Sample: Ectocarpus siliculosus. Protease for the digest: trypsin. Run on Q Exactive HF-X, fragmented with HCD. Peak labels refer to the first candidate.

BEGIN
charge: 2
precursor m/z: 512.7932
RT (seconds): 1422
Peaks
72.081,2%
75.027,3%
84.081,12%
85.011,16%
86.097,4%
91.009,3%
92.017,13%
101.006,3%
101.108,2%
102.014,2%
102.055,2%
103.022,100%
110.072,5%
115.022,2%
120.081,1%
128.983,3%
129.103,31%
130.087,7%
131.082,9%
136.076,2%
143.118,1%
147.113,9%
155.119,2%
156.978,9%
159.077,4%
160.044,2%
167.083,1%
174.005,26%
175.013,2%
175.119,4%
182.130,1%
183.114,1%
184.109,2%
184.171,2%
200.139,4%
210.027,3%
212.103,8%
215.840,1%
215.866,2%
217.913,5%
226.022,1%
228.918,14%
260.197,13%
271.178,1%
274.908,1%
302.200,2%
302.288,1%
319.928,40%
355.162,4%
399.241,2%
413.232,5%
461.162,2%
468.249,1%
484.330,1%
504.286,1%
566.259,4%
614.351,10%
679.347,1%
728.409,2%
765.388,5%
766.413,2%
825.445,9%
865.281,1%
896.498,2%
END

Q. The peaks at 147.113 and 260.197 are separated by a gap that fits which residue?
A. Observed 113.084, residue mass 113.084, matched to leucine or isoleucine (L/I).

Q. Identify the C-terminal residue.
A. Lysine, symbol K.

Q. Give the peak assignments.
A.
  129.103 y1-H2O
  260.197 y2
  84.081 immonium K-NH3
  614.351 y6
  825.445 y8
  147.113 y1
  130.087 y1-NH3
  413.232 y8²⁺
  765.388 b8
  86.097 immonium L/I
  200.139 b2
  101.108 a1
  183.114 b2-NH3
  182.130 b2-H2O
  504.286 p-NH3²⁺

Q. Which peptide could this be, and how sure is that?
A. KAPNPAADIK (confidence 99%)

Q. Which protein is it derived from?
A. Plant heme peroxidase family profile domain-containing protein (Esi_0064_0006, D8LR83), residues 219 to 228.